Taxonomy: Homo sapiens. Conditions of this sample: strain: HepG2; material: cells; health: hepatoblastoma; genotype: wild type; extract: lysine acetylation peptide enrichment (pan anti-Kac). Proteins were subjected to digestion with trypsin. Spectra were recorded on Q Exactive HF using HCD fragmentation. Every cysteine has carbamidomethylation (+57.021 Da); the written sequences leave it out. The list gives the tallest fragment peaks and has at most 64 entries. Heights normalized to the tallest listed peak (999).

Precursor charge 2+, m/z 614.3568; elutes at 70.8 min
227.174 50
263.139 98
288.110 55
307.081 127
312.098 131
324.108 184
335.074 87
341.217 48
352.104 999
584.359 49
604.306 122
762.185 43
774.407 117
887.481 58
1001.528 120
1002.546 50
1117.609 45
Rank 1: LLNLK[Acetyl]NDSLR [90%]
Modified residues: acetylation on K5; Elemental formula: C53H94N16O17; Bonds covered: 4 of 9; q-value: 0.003; Precursor neutral mass: 1226.699 Da; Order taken from the database: N6-R10
Peak identities:
227.174 50 b2
263.139 98 ?
288.110 55 ?
307.081 127 ?
312.098 131 ?
324.108 184 ?
335.074 87 ?
341.217 48 b3
352.104 999 ?
584.359 49 ?
604.306 122 y5
762.185 43 ?
774.407 117 y6
887.481 58 y7
1001.528 120 y8
1002.546 50 ?
1117.609 45 ?